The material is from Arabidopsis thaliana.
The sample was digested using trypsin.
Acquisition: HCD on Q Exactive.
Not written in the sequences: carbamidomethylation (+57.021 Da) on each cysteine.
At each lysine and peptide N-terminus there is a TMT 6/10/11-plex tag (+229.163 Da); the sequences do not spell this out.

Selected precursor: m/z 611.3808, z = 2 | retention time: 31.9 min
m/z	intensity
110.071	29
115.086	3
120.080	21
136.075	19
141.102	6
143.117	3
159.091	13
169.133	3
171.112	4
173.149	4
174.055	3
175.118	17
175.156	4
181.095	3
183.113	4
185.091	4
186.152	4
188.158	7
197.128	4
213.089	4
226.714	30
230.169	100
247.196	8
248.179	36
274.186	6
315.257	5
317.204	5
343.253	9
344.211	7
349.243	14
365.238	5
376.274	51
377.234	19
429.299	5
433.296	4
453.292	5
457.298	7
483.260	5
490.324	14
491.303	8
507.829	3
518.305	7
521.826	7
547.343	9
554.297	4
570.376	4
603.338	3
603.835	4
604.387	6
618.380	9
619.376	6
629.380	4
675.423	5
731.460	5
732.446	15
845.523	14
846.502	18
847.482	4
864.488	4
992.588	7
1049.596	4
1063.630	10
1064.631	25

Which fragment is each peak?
{"120.08": "immonium F", "230.17": "intact tag", "349.24": "a1", "376.27": "y1", "377.23": "b1", "490.32": "b2", "491.30": "y2", "547.34": "b3", "604.39": "y3", "618.38": "b4", "619.38": "b4+i", "675.42": "y4", "731.46": "b5", "732.45": "y5", "845.52": "y6", "846.50": "b6"}

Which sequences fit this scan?
FLGALDK
Probability correct: 99%

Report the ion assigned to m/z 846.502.
m/z 846.502: b6, the first 6 residues (FLGALD), charge 1+.

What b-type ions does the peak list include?
b1, b2, b3, b4, b5 and b6.

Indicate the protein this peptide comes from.
Protein FORGETTER 1 (FGT1, F4IF36), residues 460 to 466; it is shared, with other genes numbering 3.

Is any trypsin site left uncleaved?
Zero.